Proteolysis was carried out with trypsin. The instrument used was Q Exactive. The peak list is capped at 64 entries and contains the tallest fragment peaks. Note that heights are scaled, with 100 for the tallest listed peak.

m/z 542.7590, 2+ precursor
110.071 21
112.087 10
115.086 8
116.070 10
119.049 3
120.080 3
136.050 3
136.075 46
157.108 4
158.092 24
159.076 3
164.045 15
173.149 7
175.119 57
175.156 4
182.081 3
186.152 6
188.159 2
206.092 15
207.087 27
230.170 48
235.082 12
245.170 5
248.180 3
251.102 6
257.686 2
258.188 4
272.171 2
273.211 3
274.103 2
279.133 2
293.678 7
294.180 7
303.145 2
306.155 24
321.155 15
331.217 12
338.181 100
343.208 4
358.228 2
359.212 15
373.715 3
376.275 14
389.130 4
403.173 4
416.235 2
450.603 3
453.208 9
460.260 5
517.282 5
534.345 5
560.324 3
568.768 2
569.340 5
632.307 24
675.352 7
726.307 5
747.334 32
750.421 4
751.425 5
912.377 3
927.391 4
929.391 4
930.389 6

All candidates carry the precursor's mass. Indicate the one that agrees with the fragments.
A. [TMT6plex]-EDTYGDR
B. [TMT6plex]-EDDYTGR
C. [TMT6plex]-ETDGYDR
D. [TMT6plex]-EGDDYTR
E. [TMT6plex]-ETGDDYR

It's E: [TMT6plex]-ETGDDYR.

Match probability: 99%
Fragment matches:
175.119	y1
338.181	y2
453.208	y3
726.307	y6
359.212	b1
460.260	b2
517.282	b3
632.307	b4
747.334	b5
157.108	y1-H2O
158.092	y1-NH3
321.155	y2-NH3
331.217	a1
159.076	int TG
274.103	int TGD
389.130	int TGDD
112.087	imm. R-NH3
136.075	imm. Y
230.170	cleaved tag